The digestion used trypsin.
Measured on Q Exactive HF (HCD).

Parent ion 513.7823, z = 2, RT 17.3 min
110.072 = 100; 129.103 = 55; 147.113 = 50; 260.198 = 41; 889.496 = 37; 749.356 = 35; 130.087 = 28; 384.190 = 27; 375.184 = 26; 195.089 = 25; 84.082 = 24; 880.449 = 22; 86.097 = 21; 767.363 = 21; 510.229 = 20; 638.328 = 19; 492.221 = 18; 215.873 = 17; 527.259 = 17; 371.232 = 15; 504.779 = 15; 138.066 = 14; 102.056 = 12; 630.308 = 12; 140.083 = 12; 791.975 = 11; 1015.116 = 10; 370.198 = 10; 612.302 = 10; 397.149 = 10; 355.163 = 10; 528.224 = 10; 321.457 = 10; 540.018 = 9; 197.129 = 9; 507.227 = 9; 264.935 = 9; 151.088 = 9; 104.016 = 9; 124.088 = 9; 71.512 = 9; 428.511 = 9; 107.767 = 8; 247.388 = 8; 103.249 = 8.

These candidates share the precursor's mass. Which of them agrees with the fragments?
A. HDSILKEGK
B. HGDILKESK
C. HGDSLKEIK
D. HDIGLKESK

Choice C (HGDSLKEIK).

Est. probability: 99%
Peak assignments: {"84.082": "Imm-K-NH3", "86.097": "Imm-L/I", "102.056": "Imm-E", "110.072": "Imm-H", "129.103": "y1-H2O", "130.087": "y1-NH3", "147.113": "y1", "195.089": "b2", "260.198": "y2", "371.232": "y3-H2O", "375.184": "b7-H2O++", "384.190": "b7++", "397.149": "b4", "492.221": "b5-H2O", "504.779": "prec-H2O++", "510.229": "b5", "638.328": "b6", "749.356": "b7-H2O", "767.363": "b7", "880.449": "b8", "889.496": "y8"}